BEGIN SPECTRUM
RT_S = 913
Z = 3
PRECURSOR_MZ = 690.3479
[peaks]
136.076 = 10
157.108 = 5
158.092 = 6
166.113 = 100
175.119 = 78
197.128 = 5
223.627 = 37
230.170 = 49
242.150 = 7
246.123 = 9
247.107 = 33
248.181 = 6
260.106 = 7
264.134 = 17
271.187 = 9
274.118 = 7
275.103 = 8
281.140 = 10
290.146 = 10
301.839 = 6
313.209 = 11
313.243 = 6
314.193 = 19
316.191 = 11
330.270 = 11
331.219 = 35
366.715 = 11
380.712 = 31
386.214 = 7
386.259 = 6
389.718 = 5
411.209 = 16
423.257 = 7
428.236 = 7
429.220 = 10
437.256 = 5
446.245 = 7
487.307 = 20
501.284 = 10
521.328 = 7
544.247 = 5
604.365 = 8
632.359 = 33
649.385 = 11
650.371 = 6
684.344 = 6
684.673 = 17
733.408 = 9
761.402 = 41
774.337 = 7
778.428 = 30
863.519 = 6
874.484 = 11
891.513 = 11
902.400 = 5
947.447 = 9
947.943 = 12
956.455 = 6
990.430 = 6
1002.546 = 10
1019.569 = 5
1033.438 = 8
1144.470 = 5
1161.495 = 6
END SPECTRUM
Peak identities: y1 (175.119); y2 (331.219); y2++ (166.113); y3 (446.245); y3++ (223.627); y4++ (281.140); b3 (649.385); b4 (778.428); b4++ (389.718); b5 (891.513); b6 (1019.569); y1-H2O (157.108); y1-NH3 (158.092); y2-H2O (313.209); y2-NH3 (314.193); y3-H2O (428.236); y3-NH3 (429.220); y4-NH3 (544.247); y6-NH3 (774.337); y7-NH3 (902.400); y8-NH3 (1033.438); y9-NH3 (1161.495); b2-H2O (274.118); b2-NH3 (275.103); b3-NH3 (632.359); b3-H2O++ (316.191); b4-NH3 (761.402); b4-H2O++ (380.712); b5-NH3 (874.484); b5-H2O++ (437.256); b6-NH3 (1002.546); b6-H2O++ (501.284); a2 (264.134); a5 (863.519); p-H2O+++ (684.344); p-NH3+++ (684.673); internal IQ (242.150); internal QM (260.106); internal K[TMT6plex]E (487.307); internal YK[TMT6plex] (521.328); internal YK[TMT6plex]E (650.371); imm. Y (136.076); whole tag (230.170)
ID: QYK[TMT6plex]EIQMQTEDDRR
Confidence in the match: 99%
Next best: n/a
Chemical formula: C83[13C]4H142N25[15N]O30S; Theoretical neutral mass: 2068.0210 Da; Backbone bonds with an ion: 8 of 13; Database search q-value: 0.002; Observed mass: 2068.022 Da; Order taken from the database: Q1-K3, M7-E10

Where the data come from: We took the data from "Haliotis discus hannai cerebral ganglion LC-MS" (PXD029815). The sample was sourced from Haliotis discus hannai. The sample: run type: fraction series; material: cerebral ganglion; time of day: 00:00 (group D) and 12:00 (group L) mixed in TMT set. Protein cleavage by trypsin. Instrument and fragmentation method: LTQ FT, HCD.